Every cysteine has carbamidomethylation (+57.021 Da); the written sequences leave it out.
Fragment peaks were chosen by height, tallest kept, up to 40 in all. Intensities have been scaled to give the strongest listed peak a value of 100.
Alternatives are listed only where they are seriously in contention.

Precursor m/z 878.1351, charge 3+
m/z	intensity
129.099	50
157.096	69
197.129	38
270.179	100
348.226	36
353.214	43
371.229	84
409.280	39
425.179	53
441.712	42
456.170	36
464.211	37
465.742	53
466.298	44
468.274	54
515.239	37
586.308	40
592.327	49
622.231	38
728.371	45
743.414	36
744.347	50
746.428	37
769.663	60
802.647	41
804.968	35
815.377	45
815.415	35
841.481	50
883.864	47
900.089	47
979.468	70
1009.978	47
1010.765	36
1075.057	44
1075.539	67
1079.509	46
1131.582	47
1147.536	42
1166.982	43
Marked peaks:
y_19^2+	1075.057
y_20^2+	1131.582
b_1	157.096
b_2	270.179
b_3	371.229
b_3-18	353.214
b_4-18	466.298
Interpretation: [Carbamyl]-IITITGTQDQIQNAQYLLQNSVK
Certainty: 30%
Not ruled out: something unlisted (70%)
Precursor neutral mass: 2631.383 Da

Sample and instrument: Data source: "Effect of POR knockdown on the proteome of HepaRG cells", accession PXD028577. Species sampled: Homo sapiens. Proteomic effects of CRISPR/Cas9-mediated POR knockdown in the human hepatic cell line HepaRG were studied. Two independent POR knockdown lines were compared with a vector control line using label-free LC-MS/MS, with three biological replicates each. Sample details: strain: HepaRG; material: differentiated HepaRG cells. The digest was prepared with trypsin. Instrument for these spectra: 6550 iFunnel Q-TOF LC/MS.